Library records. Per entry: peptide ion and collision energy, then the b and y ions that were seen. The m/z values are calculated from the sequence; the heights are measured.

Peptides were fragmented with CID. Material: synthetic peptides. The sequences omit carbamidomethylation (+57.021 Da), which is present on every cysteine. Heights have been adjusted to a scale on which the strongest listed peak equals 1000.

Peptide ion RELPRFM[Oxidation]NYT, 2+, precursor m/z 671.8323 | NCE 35
[283.13, 118] <y2>
[286.15, 543] <b2>
[326.70, 302] <b5(2+)>
[397.17, 27] <y3>
[399.24, 659] <b3>
[400.23, 207] <b6(2+)>
[424.19, 38] <y6(2+)>
[473.75, 165] <b7(2+)>
[496.29, 84] <b4>
[529.26, 23] <y8(2+)>
[530.77, 507] <b8(2+)>
[544.21, 107] <y4>
[612.30, 1000] <b9(2+)>
[652.39, 289] <b5>
[691.28, 53] <y5>
[799.46, 66] <b6>
[847.38, 29] <y6>
[944.43, 274] <y7>
[946.49, 20] <b7>
[1057.51, 307] <y8>
[1060.54, 31] <b8>
[1186.56, 245] <y9>
[1223.60, 3] <b9>

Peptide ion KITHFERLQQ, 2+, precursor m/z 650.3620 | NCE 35
[242.19, 32] <b2>
[275.14, 22] <y2>
[314.18, 23] <b5(2+)>
[337.19, 9] <y5(2+)>
[343.23, 29] <b3>
[388.22, 15] <y3>
[410.72, 24] <y6(2+)>
[479.25, 14] <y7(2+)>
[480.29, 9] <b4>
[513.30, 47] <b8(2+)>
[544.32, 34] <y4>
[577.33, 1000] <b9(2+)>
[586.31, 165] <y9(2+)>
[627.36, 211] <b5>
[673.36, 17] <y5>
[756.40, 13] <b6>
[820.43, 19] <y6>
[912.51, 44] <b7>
[957.49, 22] <y7>
[1025.59, 65] <b8>
[1058.54, 205] <y8>
[1153.65, 248] <b9>
[1171.62, 121] <y9>

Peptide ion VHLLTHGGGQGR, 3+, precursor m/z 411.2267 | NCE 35
[175.12, 4] <y1>
[209.11, 53] <y4(2+)>
[232.14, 6] <y2>
[232.15, 6] <b4(2+)>
[237.13, 451] <b2>
[266.14, 8] <y6(2+)>
[334.66, 143] <y7(2+)>
[350.22, 97] <b3>
[351.21, 154] <b6(2+)>
[360.20, 5] <y3>
[379.72, 66] <b7(2+)>
[385.19, 105] <y8(2+)>
[417.22, 16] <y4>
[436.74, 2] <b9(2+)>
[441.73, 155] <y9(2+)>
[463.30, 10] <b4>
[474.24, 65] <y5>
[498.27, 1000] <y10(2+)>
[529.28, 7] <b11(2+)>
[531.26, 301] <y6>
[564.35, 20] <b5>
[566.80, 83] <y11(2+)>
[668.32, 23] <y7>
[701.41, 3] <b6>
[769.37, 21] <y8>
[815.45, 1] <b8>
[872.47, 1] <b9>
[882.45, 3] <y9>
[995.54, 1] <y10>

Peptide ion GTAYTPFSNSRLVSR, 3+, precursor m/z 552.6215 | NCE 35
[159.08, 21] <b2>
[175.12, 7] <y1>
[181.11, 1] <y3(2+)>
[230.11, 20] <b3>
[262.15, 2] <y2>
[359.22, 7] <y6(2+)>
[361.22, 12] <y3>
[393.18, 86] <b4>
[416.24, 48] <y7(2+)>
[459.76, 24] <y8(2+)>
[474.30, 20] <y4>
[494.22, 462] <b5>
[533.29, 50] <y9(2+)>
[581.82, 620] <y10(2+)>
[591.28, 3] <b6>
[632.34, 379] <y11(2+)>
[648.32, 8] <b12(2+)>
[713.88, 846] <y12(2+)>
[717.44, 8] <y6>
[738.35, 6] <b7>
[741.37, 37] <b14(2+)>
[749.39, 1000] <y13(2+)>
[799.92, 1] <y14(2+)>
[825.38, 2] <b8>
[831.48, 4] <y7>
[918.51, 4] <y8>
[939.42, 6] <b9>
[1162.63, 1] <y10>

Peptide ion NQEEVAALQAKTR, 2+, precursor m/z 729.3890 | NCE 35
[243.11, 167] <b2>
[276.17, 117] <y2>
[372.15, 154] <b3>
[394.24, 91] <y7(2+)>
[404.26, 131] <y3>
[475.30, 262] <y4>
[479.30, 56] <y9(2+)>
[501.19, 236] <b4>
[591.81, 83] <b11(2+)>
[600.26, 251] <b5>
[603.36, 406] <y5>
[608.34, 126] <y11(2+)>
[642.33, 40] <b12(2+)>
[671.30, 137] <b6>
[716.44, 401] <y6>
[742.34, 62] <b7>
[787.48, 630] <y7>
[855.42, 83] <b8>
[858.52, 1000] <y8>
[957.58, 593] <y9>
[983.48, 22] <b9>
[1054.52, 70] <b10>
[1086.63, 285] <y10>
[1182.61, 45] <b11>
[1215.67, 298] <y11>
[1283.66, 22] <b12>